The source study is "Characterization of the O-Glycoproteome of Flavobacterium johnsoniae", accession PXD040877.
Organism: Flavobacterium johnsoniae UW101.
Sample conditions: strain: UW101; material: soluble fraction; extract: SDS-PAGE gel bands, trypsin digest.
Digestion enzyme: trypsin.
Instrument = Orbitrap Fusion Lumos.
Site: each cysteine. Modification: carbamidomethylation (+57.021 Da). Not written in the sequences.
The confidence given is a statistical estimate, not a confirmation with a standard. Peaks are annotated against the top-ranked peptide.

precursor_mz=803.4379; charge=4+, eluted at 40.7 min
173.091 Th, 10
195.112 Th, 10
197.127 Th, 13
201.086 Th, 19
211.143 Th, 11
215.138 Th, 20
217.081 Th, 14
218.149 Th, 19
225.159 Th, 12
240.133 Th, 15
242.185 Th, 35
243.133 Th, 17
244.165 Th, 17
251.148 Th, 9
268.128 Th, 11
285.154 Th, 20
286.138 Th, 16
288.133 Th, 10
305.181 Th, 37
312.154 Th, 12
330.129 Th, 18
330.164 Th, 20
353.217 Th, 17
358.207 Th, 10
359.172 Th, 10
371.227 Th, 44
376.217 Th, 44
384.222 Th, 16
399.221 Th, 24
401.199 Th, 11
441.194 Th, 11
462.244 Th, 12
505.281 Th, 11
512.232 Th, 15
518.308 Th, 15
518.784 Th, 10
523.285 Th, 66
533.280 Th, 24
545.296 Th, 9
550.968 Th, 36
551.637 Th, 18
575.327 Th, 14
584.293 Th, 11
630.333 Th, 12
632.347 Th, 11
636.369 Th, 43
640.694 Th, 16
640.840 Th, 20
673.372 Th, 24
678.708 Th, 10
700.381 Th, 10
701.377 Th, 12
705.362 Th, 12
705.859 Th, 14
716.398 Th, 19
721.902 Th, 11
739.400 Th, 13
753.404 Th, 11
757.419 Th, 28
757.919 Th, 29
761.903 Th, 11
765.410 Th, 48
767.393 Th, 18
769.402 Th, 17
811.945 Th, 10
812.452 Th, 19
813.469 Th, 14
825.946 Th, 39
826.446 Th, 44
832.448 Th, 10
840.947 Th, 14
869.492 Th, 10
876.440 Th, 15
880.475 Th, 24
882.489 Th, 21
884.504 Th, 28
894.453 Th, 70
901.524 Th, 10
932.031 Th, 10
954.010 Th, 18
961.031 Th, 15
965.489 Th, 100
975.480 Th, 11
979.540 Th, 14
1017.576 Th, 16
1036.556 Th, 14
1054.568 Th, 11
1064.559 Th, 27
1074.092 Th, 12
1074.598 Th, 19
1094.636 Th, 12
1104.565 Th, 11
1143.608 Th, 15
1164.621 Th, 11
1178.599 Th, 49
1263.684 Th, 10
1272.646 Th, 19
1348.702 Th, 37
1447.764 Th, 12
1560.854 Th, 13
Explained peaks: {"218.149": "y2+", "305.181": "y3+", "376.217": "y4+", "523.285": "y5+", "636.369": "y6+", "765.410": "y7+", "894.453": "y8+", "965.489": "y9+", "1064.559": "y10+", "1178.599": "y11+", "1348.702": "y13+", "1447.764": "y14+", "1560.854": "y15+", "242.185": "b2+", "371.227": "b3+", "700.381": "b6+", "813.469": "b7+", "884.504": "b8+", "1094.636": "b10+", "673.372": "b12++", "721.902": "b13++", "757.419": "b14++", "505.281": "b14+++", "825.946": "b15++", "550.968": "b15+++", "882.489": "b16++", "932.031": "b17++", "640.694": "b18+++", "1074.092": "b20++", "716.398": "b20+++", "358.207": "y4-H2O+", "876.440": "y8-H2O+", "840.947": "y16-NH3++", "225.159": "b2-NH3+", "353.217": "b3-H2O+", "173.091": "internal-AE-CO", "201.086": "internal-AE", "211.143": "internal-PL", "215.138": "internal-EL-CO", "217.081": "internal-SE", "243.133": "internal-EL", "251.148": "internal-LH", "285.154": "internal-GIN", "312.154": "internal-ELS-H2O", "330.129": "internal-AEE", "330.164": "internal-ELS", "384.222": "internal-VGIN", "401.199": "internal-SELA", "462.244": "internal-PLHN", "518.308": "internal-PAHLV", "575.327": "internal-PAHLVG", "630.333": "internal-PLHNPA", "757.919": "b14++ M+1", "826.446": "b15++ M+1", "1074.598": "b20++ M+1"}
Peptide call: IKELSELAPLHNPAHLVGINVAEEIFASAK (prob. 99%)
Mods: none
Formula: C146H236N38O43
Calculated mass: 3209.7448 Da
Precursor mass error: -7.0 ppm
Bond coverage: 23 of 29
Organism: Flavobacterium johnsoniae
Neutral mass: 3209.722 Da
Stretches of unproven order: I1-K2, L4-E6, P9-L10, H11-N12, A29-K30